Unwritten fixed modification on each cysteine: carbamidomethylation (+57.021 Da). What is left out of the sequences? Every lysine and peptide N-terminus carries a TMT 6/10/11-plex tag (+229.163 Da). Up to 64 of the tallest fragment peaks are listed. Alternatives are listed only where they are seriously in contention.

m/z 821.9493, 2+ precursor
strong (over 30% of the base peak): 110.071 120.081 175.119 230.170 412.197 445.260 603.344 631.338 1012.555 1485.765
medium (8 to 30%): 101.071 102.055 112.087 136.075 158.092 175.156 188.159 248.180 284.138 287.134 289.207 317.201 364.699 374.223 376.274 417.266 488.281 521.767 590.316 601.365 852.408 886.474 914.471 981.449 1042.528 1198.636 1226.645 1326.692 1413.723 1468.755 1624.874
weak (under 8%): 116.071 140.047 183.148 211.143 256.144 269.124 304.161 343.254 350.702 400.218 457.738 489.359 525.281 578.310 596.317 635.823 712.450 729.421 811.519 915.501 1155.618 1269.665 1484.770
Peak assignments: 175.119 y1 +R | 304.161 y2 +E | 488.281 y4 +AL | 601.365 y5 +I | 729.421 y6 +Q | 915.501 y7 +W | 1012.555 y8 +P | 1198.636 y9 +W | 1269.665 y10 +A | 1326.692 y11 +G | 317.201 b1 +S | 374.223 b2 +G | 445.260 b3 +A | 631.338 b4 +W | 914.471 b6 +PW | 1042.528 b7 +Q | 1155.618 b8 +I | 1226.645 b9 +A | 158.092 y1-NH3 | 287.134 y2-NH3 | 400.218 y3-NH3 | 289.207 a1 | 417.266 a3 | 603.344 a4 | 886.474 a6 | 256.144 int. WP-CO | 284.138 int. WP | 412.197 int. PWQ | 525.281 int. PWQI | 596.317 int. PWQIA | 101.071 imm(Q) | 102.055 imm(E) | 112.087 imm(R-NH3) | 230.170 intact tag
Possible identities:
  SGAWPWQIALER	99%
Mods: only the fixed ones
Formula: C74[13C]4H116N19[15N]O19
Precursor mass error: +0.6 ppm
Matched intensity: 66%
Source protein: Peptidase S1 domain-containing protein (NEMVEDRAFT_v1g170524, A7SGX1)
Protein's organism: Nematostella vectensis
Precursor neutral mass: 1641.884 Da

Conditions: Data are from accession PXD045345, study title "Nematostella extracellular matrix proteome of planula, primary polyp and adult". Source organism: Nematostella vectensis. Recorded for this sample: material: decellularized mesoglea (extracellular matrix). Cleaved with trypsin. Acquisition instrument: Q Exactive.